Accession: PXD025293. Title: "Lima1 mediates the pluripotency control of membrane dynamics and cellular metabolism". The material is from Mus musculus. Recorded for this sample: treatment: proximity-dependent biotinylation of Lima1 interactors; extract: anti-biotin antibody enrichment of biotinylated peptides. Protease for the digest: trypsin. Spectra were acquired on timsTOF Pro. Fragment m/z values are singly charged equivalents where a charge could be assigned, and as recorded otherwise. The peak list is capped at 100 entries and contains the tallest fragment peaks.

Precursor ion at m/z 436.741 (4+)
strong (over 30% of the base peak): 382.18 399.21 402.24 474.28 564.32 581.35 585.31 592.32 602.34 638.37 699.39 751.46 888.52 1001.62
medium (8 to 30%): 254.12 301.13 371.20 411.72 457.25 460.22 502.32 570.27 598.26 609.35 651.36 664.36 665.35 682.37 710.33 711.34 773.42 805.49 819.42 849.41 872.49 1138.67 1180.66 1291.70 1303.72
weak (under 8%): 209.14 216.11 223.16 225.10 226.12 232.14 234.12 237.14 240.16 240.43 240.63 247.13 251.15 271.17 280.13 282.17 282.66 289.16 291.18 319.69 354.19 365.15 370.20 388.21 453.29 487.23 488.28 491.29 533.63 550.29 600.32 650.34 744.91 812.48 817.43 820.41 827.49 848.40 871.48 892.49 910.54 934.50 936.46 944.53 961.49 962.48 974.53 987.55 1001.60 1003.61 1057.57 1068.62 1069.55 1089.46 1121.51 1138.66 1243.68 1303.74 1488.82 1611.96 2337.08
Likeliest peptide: GAQSVYHLHIHVLGGR
Probability: 99%
PTMs: none; Calculated mass: 1742.9329 Da; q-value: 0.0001; Source protein: Adenosine 5'-monophosphoramidase HINT2 (Hint2, Q9D0S9); Residues: 141-156; Taxon: Mus musculus; Measured neutral mass: 1742.935 Da; Peptide ends: one end was not made by the enzyme; Order taken from the database: G1-V5, H11-V12, G15-R16
Peak annotations: y6 (638.37), y8 (888.52), y7 (751.46), y4 (402.24), y11++ (651.36), y3 (289.16), y6++ (319.69), internal-HLH (388.21), internal-SVYH (487.23), y2 (232.14), y9 (1001.60), y8-NH3 (871.48), y10 (1138.66)